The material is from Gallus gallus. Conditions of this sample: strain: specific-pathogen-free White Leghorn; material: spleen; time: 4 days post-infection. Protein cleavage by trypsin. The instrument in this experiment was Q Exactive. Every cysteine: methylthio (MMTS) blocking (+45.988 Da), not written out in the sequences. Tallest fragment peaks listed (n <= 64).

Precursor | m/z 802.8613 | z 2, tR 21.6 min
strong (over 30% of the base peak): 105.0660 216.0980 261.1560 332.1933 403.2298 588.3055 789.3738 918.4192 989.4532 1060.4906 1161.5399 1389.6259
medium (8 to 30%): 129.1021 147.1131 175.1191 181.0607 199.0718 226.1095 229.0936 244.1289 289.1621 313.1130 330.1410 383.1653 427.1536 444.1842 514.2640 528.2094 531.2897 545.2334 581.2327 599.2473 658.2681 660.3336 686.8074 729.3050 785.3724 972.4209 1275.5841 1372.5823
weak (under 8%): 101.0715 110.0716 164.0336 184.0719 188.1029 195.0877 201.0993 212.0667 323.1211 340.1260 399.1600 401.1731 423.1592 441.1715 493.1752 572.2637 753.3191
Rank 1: SQNNTAAEEEQAANK
Certainty: very strong, 99%
Not ruled out: none in contention
Modified residues: none | Theoretical neutral mass: 1603.7074 Da | Error: +0.4 ppm | Backbone bonds with an ion: 13 of 14 | Neutral mass: 1603.708 Da | Order not shown by the fragments: S1-Q2
Fragment matches: y1+ at 147.11; y2+ at 261.16; y3+ at 332.19; y4+ at 403.23; y5+ at 531.29; y6+ at 660.33; y7+ at 789.37; y8+ at 918.42; y9+ at 989.45; y10+ at 1060.49; y11+ at 1161.54; y12+ at 1275.58; y13+ at 1389.63; b2+ at 216.10; b3+ at 330.14; b4+ at 444.18; b5+ at 545.23; y1-H2O+ at 129.10; y2-NH3+ at 244.13; y5-NH3+ at 514.26; y9-NH3+ at 972.42; y11-H2O++ at 572.26; y13-NH3++ at 686.81; b2-NH3+ at 199.07; b3-NH3+ at 313.11; b4-NH3+ at 427.15; b5-NH3+ at 528.21; b6-NH3+ at 599.25; a2+ at 188.10; internal NN-CO at 201.10; internal NN at 229.09; Q immonium at 101.07